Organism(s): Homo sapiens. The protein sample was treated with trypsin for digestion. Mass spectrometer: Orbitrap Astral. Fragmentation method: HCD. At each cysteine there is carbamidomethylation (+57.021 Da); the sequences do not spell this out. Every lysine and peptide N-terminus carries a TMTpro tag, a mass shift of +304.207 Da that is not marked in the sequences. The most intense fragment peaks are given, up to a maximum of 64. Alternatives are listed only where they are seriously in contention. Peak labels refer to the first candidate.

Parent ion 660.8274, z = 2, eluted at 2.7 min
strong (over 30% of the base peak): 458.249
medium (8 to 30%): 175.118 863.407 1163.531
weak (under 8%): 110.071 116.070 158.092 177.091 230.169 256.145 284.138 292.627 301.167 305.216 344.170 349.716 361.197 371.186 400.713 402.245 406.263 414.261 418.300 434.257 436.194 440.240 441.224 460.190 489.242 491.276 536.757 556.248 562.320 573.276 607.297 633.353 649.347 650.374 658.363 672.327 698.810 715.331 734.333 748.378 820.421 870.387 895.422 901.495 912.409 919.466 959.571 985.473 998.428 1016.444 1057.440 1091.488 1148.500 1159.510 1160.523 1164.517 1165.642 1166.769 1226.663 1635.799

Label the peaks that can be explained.
175.118 [y1], 361.197 [y2], 458.249 [y3], 573.276 [y4], 434.257 [b1], 491.276 [b2], 562.320 [b3], 633.353 [b4], 748.378 [b5], 863.407 [b6], 158.092 [y1-NH3], 344.170 [y2-NH3], 440.240 [y3-H2O], 441.224 [y3-NH3], 556.248 [y4-NH3], 406.263 [a1], 256.145 [internal-PW-CO], 284.138 [internal-PW], 305.216 [tag ion]

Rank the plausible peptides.
EGAADDPWR, firm, 99%

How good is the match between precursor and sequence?
Theoretical m/z 660.8288; mass error -2.1 ppm.

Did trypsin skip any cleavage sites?
It has none.

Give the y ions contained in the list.
y1, y2, y3 and y4.

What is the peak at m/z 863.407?
The ion b6 gives the peak at m/z 863.407; it corresponds to the first 6 residues (EGAADD), charge 1+.